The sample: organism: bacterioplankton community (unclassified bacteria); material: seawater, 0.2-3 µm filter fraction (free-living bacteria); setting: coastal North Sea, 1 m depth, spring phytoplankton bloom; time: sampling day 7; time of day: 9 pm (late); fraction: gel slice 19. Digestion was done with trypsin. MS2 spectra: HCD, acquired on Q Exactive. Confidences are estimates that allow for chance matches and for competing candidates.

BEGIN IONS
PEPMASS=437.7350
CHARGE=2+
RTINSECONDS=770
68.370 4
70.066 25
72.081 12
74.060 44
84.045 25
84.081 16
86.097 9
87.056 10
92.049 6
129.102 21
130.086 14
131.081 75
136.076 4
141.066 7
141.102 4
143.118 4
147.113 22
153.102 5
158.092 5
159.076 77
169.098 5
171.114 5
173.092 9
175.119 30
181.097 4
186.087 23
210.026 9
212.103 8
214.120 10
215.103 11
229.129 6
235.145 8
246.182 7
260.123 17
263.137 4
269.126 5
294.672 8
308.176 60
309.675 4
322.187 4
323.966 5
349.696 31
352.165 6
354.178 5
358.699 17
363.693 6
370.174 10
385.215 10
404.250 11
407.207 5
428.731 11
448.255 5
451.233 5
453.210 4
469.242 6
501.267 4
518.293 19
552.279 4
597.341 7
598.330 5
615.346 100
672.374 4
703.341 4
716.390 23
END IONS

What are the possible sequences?
1. SATPNGTVK (prob. 99%)

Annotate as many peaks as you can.
- 615.346: y6
- 159.076: b2
- 131.081: a2
- 308.176: y6++
- 74.060: immonium T
- 349.696: y7-H2O++
- 70.066: immonium P
- 716.390: y7
- 147.113: y1
- 129.102: y1-H2O
- 518.293: y5
- 358.699: y7++
- 260.123: b3
- 84.081: immonium K-NH3
- 130.086: y1-NH3
- 72.081: immonium V
- 404.250: y4
- 428.731: precursor-H2O++
- 385.215: y8-H2O++
- 87.056: immonium N
- 370.174: int(TPNG)
- 173.092: int(AT)
- 212.103: int(PN)
- 141.066: b2-H2O
- 246.182: y2
- 469.242: int(PNGTV)
- 269.126: int(PNG)
- 453.210: b5-H2O
- 501.267: y5-NH3

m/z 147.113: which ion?
Assignment for m/z 147.113: y1, i.e. the last residue (K), charge 1+.

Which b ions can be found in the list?
b2 and b3.